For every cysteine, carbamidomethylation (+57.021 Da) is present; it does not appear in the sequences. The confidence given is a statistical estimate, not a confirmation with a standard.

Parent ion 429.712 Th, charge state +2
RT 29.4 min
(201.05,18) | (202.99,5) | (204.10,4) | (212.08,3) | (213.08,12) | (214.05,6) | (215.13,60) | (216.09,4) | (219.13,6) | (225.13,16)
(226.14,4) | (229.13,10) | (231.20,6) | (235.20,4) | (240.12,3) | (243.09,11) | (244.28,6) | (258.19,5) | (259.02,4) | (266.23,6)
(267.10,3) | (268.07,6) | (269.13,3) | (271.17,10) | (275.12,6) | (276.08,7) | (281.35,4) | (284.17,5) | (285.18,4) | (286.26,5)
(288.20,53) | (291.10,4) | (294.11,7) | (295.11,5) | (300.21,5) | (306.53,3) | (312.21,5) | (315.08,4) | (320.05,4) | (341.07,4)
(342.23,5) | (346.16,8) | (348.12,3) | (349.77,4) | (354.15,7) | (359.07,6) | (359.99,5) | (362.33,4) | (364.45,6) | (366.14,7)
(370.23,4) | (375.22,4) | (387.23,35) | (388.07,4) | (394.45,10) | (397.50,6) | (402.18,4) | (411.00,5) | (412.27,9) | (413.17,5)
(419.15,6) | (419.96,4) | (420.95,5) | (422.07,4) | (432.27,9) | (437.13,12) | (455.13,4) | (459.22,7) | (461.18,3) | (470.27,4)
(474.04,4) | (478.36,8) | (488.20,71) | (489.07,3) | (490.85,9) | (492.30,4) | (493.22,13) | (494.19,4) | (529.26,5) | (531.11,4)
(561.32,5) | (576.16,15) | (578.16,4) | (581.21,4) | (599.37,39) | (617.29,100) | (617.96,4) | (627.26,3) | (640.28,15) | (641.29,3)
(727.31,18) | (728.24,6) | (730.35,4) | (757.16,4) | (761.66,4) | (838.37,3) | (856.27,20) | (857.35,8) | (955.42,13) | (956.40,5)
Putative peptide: AFM(+15.99)FAGAK 0.85; alternatively other 0.15
PTMs: oxidation on M3; Calculated mass: 857.4106 Da; Backbone bonds with an ion: 5 of 7; From protein: Uncharacterized protein YpgQ (ypgQ, P54168); Location: 137-144; Organism: Bacillus subtilis
Annotation: 201.05 (b2-H2O or y2-NH3) | 219.13 (b2) | 275.12 (y3) | 346.16 (y4) | 348.12 (b3-H2O) | 366.14 (b3) | 394.45 (y7(2+)) | 493.22 (y5) | 494.19 (y5+i) | 640.28 (y6)

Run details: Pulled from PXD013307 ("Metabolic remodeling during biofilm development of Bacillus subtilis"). Sample organism: Bacillus subtilis subsp. subtilis NCIB 3610 = ATCC 6051 = DSM 10. Recorded for this sample: strain: NCIB 3610; material: pellicle biofilm cells; time: 28 h. The proteins had been digested by trypsin. Ion dissociation was performed by HCD. Fragment tolerance: 0.5 m/z.